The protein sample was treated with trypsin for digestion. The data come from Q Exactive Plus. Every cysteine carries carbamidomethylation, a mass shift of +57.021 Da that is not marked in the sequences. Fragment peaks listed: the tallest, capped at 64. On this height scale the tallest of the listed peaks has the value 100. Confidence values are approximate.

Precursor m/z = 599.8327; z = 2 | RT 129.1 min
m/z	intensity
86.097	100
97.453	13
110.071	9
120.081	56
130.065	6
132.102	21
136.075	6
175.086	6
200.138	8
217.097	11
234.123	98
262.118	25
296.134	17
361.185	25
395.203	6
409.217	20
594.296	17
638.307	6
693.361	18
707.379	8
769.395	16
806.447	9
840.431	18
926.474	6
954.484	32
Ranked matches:
- NFVASHIANIL (99%)
Modified residues: none
Molecular formula: C55H87N15O15
Calculated monoisotopic mass: 1197.6506 Da
Mass error: +0.2 ppm
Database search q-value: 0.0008
Measured neutral mass: 1197.651 Da
Specificity: one end was not made by the enzyme
Peak annotations: 86.097 imm L/I, 110.071 imm H, 120.081 imm F, 132.102 y1, 234.123 a2, 262.118 b2, 296.134 int. ASH, 361.185 b3, 395.203 int. VASH, 409.217 int. ASHI, 638.307 b6-H2O, 769.395 b7, 840.431 b8, 926.474 a9, 954.484 b9